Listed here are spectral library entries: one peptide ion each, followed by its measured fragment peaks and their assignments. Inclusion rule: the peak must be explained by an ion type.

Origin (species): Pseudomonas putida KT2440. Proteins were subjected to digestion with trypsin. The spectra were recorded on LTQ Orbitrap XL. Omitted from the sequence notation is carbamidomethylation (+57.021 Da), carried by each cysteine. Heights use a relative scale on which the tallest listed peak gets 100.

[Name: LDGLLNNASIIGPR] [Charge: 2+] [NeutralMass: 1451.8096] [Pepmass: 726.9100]
M/Z, abundance (%), Ion
143.118, 21, int GL-28
171.112, 14, int GL
175.119, 25, y1
229.118, 12, b2
286.139, 88, b3
329.193, 37, y3
371.229, 25, a4
399.222, 27, b4
642.392, 16, y6
713.426, 16, y7
827.479, 25, y8
941.512, 100, y9
1054.596, 62, y10
Chance of being right: 0.99